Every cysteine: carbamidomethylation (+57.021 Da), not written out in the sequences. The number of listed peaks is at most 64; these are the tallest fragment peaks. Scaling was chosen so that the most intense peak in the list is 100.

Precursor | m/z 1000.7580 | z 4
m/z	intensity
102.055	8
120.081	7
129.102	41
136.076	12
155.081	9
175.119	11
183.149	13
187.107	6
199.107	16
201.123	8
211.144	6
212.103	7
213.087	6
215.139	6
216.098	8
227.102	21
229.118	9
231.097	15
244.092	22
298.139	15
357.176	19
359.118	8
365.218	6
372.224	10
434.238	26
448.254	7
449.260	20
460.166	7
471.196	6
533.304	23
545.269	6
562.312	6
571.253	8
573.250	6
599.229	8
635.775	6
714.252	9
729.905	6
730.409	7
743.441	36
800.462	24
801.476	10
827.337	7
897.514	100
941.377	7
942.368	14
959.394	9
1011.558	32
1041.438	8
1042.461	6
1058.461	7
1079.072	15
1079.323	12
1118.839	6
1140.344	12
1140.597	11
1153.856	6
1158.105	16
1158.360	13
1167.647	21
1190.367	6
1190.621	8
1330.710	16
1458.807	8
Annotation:
* 175.119 = y1
* 434.238 = y4
* 533.304 = y5
* 743.441 = y7
* 372.224 = y7++
* 800.462 = y8
* 897.514 = y9
* 449.260 = y9++
* 1011.558 = y10
* 1167.647 = y12
* 1330.710 = y13
* 1458.807 = y14
* 729.905 = y14++
* 959.394 = b8
* 1058.461 = b9
* 599.229 = b5-NH3
* 714.252 = b6-NH3
* 827.337 = b7-NH3
* 941.377 = b8-H2O
* 942.368 = b8-NH3
* 471.196 = b8-H2O++
* 1041.438 = b9-NH3
* 571.253 = b10-H2O++
* 635.775 = b11-H2O++
* 155.081 = PG internal
* 183.149 = PI-CO internal
* 201.123 = VT internal
* 211.144 = PI internal
* 212.103 = NP internal
* 213.087 = TE-H2O internal
* 215.139 = LT internal
* 216.098 = TN internal
* 229.118 = DL internal
* 231.097 = TE internal
* 244.092 = NE internal
* 357.176 = LDQ internal
* 359.118 = NED internal
* 365.218 = PGPI internal
* 448.254 = VKYG internal
* 460.166 = TNED internal
* 102.055 = E immonium
* 136.076 = Y immonium
* 730.409 = y14++ M+1
Sequence: QEDKDDLDVTELTNEDLLDQLVKYGVNPGPIVGTTR
Chance of being right: 0.90
PTMs: none
Monoisotopic mass: 3998.9960 Da
Bonds covered: 12 of 35
Protein match: Lamina-associated polypeptide 2, isoform alpha (TMPO, P42166)
Protein's organism: Homo sapiens
Measured neutral mass: 3999.003 Da

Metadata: The specimen is from Homo sapiens. The sample: material: peripheral blood mononuclear cells; treatment: untreated control; extract: nuclear proteins; method: Q Exactive LC-MS/MS. Peptides were produced with trypsin as the protease. Fragmentation technique: HCD.